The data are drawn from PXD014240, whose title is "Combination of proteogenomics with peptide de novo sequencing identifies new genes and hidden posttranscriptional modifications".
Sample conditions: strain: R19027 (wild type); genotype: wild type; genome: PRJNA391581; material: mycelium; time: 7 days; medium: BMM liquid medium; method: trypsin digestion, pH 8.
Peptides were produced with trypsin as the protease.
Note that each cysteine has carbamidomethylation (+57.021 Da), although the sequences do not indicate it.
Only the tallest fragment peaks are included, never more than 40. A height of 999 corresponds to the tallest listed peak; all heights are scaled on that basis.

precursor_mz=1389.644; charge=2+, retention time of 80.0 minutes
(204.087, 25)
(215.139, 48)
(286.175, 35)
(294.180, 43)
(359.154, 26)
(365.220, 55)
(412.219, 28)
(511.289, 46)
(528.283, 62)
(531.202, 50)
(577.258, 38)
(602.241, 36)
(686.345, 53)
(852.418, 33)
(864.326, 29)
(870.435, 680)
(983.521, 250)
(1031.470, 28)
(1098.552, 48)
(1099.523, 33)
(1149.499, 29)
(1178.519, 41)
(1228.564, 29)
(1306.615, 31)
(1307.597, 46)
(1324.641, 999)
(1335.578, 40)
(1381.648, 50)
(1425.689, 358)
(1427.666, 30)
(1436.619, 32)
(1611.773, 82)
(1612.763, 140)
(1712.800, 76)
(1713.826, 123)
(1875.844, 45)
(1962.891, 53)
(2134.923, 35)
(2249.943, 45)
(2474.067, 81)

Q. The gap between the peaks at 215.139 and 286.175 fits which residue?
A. Gap of 71.036 observed, consistent with residue mass 71.037 for alanine (A).

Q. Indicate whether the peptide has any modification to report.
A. Modifications to report: none.

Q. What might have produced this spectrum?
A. TIASGVDGDSYTWTPEDLPSGTYAFK (0.99)

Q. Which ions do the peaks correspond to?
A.
| m/z | ion |
|---|---|
| 215.14 | b(2) |
| 286.18 | b(3) |
| 294.18 | y(2) |
| 359.15 | SGVD internal |
| 365.22 | y(3) |
| 412.22 | b(5)-H2O |
| 511.29 | b(6)-H2O |
| 528.28 | y(4) |
| 577.26 | PSGTYA internal |
| 686.35 | y(6) |
| 852.42 | y(8)-H2O |
| 870.44 | y(8) |
| 983.52 | y(9) |
| 1098.55 | y(10) |
| 1149.50 | b(12)-H2O |
| 1306.62 | y(12)-H2O |
| 1307.60 | y(12)-NH3 |
| 1324.64 | y(12) |
| 1335.58 | b(13)-H2O |
| 1425.69 | y(13) |
| 1436.62 | b(14)-H2O |
| 1611.77 | y(14) |
| 1612.76 | y(14)+i |
| 1712.80 | y(15) |
| 1875.84 | y(16) |
| 1962.89 | y(17) |
| 2134.92 | y(19) |
| 2249.94 | y(20) |